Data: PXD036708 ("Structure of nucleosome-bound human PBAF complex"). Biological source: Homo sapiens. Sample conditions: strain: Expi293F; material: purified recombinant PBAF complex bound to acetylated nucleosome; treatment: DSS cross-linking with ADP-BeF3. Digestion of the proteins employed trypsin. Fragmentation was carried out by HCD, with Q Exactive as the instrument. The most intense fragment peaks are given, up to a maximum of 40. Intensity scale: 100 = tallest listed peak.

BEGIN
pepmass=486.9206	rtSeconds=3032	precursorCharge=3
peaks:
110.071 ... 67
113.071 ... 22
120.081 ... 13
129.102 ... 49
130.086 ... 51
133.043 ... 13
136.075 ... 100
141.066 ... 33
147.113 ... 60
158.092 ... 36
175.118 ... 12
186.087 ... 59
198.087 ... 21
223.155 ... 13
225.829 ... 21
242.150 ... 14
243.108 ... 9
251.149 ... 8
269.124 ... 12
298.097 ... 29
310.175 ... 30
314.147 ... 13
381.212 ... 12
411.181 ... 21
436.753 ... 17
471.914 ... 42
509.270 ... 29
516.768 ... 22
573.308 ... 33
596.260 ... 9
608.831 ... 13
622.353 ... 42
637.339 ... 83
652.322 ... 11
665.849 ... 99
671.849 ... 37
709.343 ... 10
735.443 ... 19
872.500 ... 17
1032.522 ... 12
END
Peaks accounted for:
imm. Y	136.075
y13^2+	665.849
y12^2+	637.339
imm. H	110.071
y1	147.113
b2	186.087
y1-17	130.086
y1-18	129.102
y6	622.353
a2	158.092
y10^2+	573.308
y2	310.175
y5	509.270
internal C[Carbamidomethyl]H	298.097
y9^2+	516.768
internal LC[Carbamidomethyl]H	411.181
y7	735.443
y8	872.500
y8^2+	436.753
internal GAL	242.150
y11^2+	608.831
b4	314.147
internal HI-28	223.155
imm. C(cam)	133.043
y9	1032.522
y3	381.212
b3	243.108
internal HI	251.149
Assignment: [Carbamidomethyl]-AGGALC[Carbamidomethyl]HILGAAYK [leaning]
Observed mass: 1457.740 Da